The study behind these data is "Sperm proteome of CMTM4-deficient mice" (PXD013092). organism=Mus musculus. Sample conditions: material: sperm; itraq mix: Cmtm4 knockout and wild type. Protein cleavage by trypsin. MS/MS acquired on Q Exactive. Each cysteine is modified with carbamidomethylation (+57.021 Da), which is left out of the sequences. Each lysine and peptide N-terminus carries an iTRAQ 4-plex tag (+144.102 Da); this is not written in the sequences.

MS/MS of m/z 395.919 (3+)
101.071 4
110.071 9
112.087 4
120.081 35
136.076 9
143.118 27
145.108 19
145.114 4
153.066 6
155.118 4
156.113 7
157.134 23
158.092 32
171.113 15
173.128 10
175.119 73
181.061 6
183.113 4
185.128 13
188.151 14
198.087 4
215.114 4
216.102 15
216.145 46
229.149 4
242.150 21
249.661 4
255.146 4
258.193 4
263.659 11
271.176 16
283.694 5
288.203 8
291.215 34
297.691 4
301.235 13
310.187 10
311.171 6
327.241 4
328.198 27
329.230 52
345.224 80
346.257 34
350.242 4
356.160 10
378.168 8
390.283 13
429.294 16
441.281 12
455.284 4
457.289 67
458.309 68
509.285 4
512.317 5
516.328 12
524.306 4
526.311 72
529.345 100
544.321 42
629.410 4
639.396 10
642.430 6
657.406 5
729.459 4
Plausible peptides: {"ALQSLALGLR": "confident"}
Mods: only the fixed ones
Molecular formula: C50[13C]3H96N15[15N]O14
Matched intensity: 76%
Bond coverage: 9 of 9
Precursor neutral mass: 1184.735 Da
Matched peaks:
m/z 175.119: y1
m/z 288.203: y2
m/z 345.224: y3
m/z 458.309: y4
m/z 529.345: y5
m/z 642.430: y6
m/z 729.459: y7
m/z 216.145: b1
m/z 329.230: b2
m/z 457.289: b3
m/z 544.321: b4
m/z 657.406: b5
m/z 158.092: y1-NH3
m/z 271.176: y2-NH3
m/z 328.198: y3-NH3
m/z 441.281: y4-NH3
m/z 512.317: y5-NH3
m/z 526.311: b4-H2O
m/z 639.396: b5-H2O
m/z 188.151: a1
m/z 301.235: a2
m/z 429.294: a3
m/z 516.328: a4
m/z 629.410: a5
m/z 143.118: int. LG-CO
m/z 157.134: int. LA-CO
m/z 171.113: int. LG
m/z 185.128: int. LA
m/z 242.150: int. LQ
m/z 101.071: immonium Q
m/z 112.087: immonium R-NH3
m/z 145.108: whole tag